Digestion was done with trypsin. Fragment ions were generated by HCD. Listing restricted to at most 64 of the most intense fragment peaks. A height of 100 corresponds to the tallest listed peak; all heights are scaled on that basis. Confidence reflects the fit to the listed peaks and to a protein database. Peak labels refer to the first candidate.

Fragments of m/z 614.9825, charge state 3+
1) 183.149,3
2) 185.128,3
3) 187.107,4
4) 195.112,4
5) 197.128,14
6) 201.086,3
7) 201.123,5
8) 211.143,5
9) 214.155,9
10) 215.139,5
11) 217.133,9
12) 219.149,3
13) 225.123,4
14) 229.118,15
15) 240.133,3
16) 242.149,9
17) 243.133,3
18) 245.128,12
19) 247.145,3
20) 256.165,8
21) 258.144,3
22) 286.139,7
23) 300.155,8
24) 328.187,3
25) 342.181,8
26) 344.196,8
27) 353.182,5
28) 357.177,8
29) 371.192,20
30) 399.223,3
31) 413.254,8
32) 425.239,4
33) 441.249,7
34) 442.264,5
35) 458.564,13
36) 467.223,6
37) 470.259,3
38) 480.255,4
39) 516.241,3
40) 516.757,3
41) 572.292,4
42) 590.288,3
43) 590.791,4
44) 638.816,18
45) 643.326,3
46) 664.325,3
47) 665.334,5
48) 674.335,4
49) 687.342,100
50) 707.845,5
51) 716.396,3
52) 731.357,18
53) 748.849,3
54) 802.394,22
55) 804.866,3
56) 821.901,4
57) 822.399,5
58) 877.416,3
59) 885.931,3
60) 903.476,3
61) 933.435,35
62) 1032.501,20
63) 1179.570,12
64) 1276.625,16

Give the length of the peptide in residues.
Residue count: 18.

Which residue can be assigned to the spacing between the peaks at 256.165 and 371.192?
That is a gap of 115.027, so it matches aspartate (D) (residue mass 115.027).

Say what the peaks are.
- y(4)+, 480.255
- y(6)+ +GH, 674.335
- y(7)+ +G, 731.357
- y(8)+ +A, 802.394
- y(9)+ +M, 933.435
- y(9)++, 467.223
- y(10)+ +V, 1032.501
- y(10)++, 516.757
- y(11)+ +F, 1179.570
- y(11)++, 590.288
- y(12)+ +P, 1276.625
- y(12)++, 638.816
- y(13)++ +P, 687.342
- b(3)+ +AAL, 256.165
- b(4)+ +D, 371.192
- b(5)+ +V, 470.259
- y(5)-H2O++, 300.155
- y(7)-H2O++, 357.177
- b(4)-H2O+, 353.182
- a(5)+, 442.264
- internal AL, 185.128
- internal PP, 195.112
- internal VP, 197.128
- internal LD-CO, 201.123
- internal PF-CO, 217.133
- internal FV-CO, 219.149
- internal LD, 229.118
- internal PF, 245.128
- internal FV, 247.145
- internal LDV, 328.187
- internal PPF, 342.181
- internal PFV, 344.196
- internal ALDV, 399.223
- internal LDVP, 425.239
- internal VPPF, 441.249
- internal PPFVM, 572.292
- internal PPFVMA, 643.326
- y(11)++ iso1, 590.791

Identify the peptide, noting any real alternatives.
{"AALDVPPFVMAGGHASFR": "99%"}

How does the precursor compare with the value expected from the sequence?
We calculate m/z 614.9822, so the error is +0.5 ppm.

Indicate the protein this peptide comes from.
Acyl-[acyl-carrier-protein]--UDP-N-acetylglucosamine O-acyltransferase (lpxA, Q8KAZ0), residues 172 to 189.